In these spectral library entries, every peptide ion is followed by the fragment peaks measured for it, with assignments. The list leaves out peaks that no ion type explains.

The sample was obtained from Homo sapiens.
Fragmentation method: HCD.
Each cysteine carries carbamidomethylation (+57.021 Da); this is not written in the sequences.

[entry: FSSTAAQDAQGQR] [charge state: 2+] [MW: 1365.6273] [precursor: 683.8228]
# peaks
120.081[37] "immonium F"
175.119[7] "y1"
207.113[20] "a2"
217.097[15] "b2-H2O"
235.108[16] "b2"
303.176[3] "y2"
304.129[13] "b3-H2O"
331.162[3] "internal STAA"
360.199[25] "y3"
405.177[8] "b4-H2O"
476.214[5] "b5-H2O"
488.259[16] "y4"
559.295[37] "y5"
674.321[50] "y6"
785.349[12] "y7-NH3"
802.379[53] "y7"
856.395[7] "y8-NH3"
873.417[100] "y8"
944.454[55] "y9"
1045.503[19] "y10"
1132.536[23] "y11"
1219.577[7] "y12"
Estimated confidence: 0.99

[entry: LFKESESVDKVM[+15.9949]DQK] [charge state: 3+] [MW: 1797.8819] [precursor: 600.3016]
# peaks
120.081[31] "immonium F"
129.102[100] "y1-H2O"
130.086[8] "y1-NH3"
147.113[14] "y1"
217.081[7] "internal ES"
233.165[46] "a2"
244.129[6] "internal DK"
257.161[22] "y2-H2O"
258.145[34] "y2-NH3"
261.159[8] "b2"
275.171[25] "y2"
276.171[17] "internal FK"
390.198[6] "y3"
473.235[9] "y4-CH4SO"
537.234[11] "y4"
572.304[8] "y5-CH4SO"
636.303[14] "y5"
641.302[7] "y11++"
673.826[10] "y12-CH4SO++"
696.819[12] "y12-H2O++"
705.824[13] "y12++"
737.873[14] "y13-CH4SO++"
762.866[9] "b13++"
764.398[8] "y6"
769.872[17] "y13++"
815.424[9] "y7-CH4SO"
843.405[7] "y14++"
879.423[13] "y7"
1065.519[6] "y9"
Estimated confidence: 0.99

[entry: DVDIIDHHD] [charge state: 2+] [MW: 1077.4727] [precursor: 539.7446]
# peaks
187.108[100] "a2"
215.103[19] "b2"
271.103[17] "y2"
330.131[77] "b3"
408.164[13] "y3"
523.196[17] "y4"
636.284[25] "y5"
864.389[63] "y7"
Estimated confidence: 0.99